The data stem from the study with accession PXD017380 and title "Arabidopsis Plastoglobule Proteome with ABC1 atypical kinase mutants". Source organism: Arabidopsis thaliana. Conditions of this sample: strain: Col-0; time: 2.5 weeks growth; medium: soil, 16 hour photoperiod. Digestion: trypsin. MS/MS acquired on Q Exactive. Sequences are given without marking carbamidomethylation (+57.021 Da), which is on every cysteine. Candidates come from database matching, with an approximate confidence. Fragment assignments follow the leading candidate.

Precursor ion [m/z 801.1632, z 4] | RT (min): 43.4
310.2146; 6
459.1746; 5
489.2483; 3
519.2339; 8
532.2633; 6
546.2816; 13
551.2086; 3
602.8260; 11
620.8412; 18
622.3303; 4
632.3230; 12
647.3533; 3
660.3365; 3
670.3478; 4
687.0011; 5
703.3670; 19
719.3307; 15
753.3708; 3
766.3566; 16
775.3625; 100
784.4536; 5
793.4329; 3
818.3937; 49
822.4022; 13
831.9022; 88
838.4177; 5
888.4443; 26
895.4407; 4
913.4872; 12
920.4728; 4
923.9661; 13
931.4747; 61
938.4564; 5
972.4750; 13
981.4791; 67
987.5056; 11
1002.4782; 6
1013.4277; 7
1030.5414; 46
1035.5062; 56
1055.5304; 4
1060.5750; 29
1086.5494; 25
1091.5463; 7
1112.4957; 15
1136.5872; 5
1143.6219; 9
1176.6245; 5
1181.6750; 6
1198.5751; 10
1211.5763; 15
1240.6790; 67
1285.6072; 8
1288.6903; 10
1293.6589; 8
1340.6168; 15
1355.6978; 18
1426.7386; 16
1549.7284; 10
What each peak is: 519.2339 = y4+, 632.3230 = y5+, 703.3670 = y6+, 818.3937 = y7+, 931.4747 = y8+, 1030.5414 = y9+, 1143.6219 = y10+, 1240.6790 = y11+, 620.8412 = y11++, 1355.6978 = y12+, 1426.7386 = y13+, 622.3303 = b5+, 838.4177 = b7+, 895.4407 = b8+, 1091.5463 = b10+, 546.2816 = b10++, 602.8260 = b11++, 660.3365 = b12++, 1549.7284 = b14+, 775.3625 = b14++, 831.9022 = b15++, 888.4443 = b16++, 923.9661 = b17++, 981.4791 = b18++, 687.0011 = b19+++, 1086.5494 = b20++, 766.3566 = b14-H2O++, 972.4750 = b18-H2O++, 310.2146 = int PVL, 459.1746 = int LDDD
Shortlist: {"KQEVHTN[+0.9840]GPVLDDDILADPLVIDAIENEK": 0.50, "KQEVHTN[+0.9840]GPVLDDDIIADPLVIDAIENEK": 0.50}
Mass alone cannot separate the I and L versions.
Observed mass: 3200.624 Da